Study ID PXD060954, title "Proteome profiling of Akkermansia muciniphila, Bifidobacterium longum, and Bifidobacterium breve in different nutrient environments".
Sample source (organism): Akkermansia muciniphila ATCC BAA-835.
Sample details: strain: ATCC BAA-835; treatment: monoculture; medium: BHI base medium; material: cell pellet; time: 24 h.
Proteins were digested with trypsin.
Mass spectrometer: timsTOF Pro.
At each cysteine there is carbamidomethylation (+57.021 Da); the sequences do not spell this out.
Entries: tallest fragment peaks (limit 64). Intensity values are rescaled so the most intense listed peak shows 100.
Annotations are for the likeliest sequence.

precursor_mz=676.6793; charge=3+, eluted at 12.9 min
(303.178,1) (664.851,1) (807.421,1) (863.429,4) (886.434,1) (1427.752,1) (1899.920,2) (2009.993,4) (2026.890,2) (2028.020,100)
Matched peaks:
303.178 → y2
664.851 → y12 2+
1427.752 → y13
807.421 → y14 2+
1899.920 → y17
863.429 → b16 2+
2028.020 → parent
What it could be:
#1 KDGNWVTSVRPTTPADQR - 90%
Chemical formula: C86H138N28O29
Bonds covered: 5 of 17
Neutral mass: 2027.016 Da
Cleavage: one end was not made by the enzyme
Order not fixed by the main ion series: D2-N4, T7-D16, Q17-R18